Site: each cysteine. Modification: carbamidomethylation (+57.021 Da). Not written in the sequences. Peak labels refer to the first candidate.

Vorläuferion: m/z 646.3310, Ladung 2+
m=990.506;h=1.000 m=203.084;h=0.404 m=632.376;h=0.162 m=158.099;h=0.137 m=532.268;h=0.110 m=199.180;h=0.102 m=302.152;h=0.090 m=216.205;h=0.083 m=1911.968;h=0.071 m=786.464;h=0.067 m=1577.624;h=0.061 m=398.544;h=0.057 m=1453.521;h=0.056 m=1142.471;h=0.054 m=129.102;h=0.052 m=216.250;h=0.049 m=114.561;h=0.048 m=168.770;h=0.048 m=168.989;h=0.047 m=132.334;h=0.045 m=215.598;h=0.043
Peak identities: [(632.376, "y5"), (990.506, "y8 +PTC"), (203.084, "b2 +MA"), (302.152, "b3 +V"), (129.102, "y1-H2O")]
Putative peptide: MAVPTCLLQMK, probability 0.90
Mods: only the fixed ones | Molecular formula: C55H98N14O15S3 | Monoisotopic mass: 1290.6498 Da | Precursor error: -1.8 ppm | Share of listed intensity explained: 61% | Cleavages seen: 3 of 10 | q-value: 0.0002 | From protein: COMM domain-containing protein 9 (COMMD9, Q9P000) | Location: 142-152 | Precursor neutral mass: 1290.647 Da | Residues whose order the peaks leave open: M1-A2, P4-C6, L7-K11

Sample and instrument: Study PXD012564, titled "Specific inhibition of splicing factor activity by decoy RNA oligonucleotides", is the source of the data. The material is from Homo sapiens. Experimental condition: strain: HEK293; material: nuclear extract; extract: biotinylated RNA oligonucleotide pull-down. The proteins underwent trypsin digestion. The peptides were measured on Q Exactive. Processing: isotope clusters collapsed and converted to charge 1; other peaks left as measured.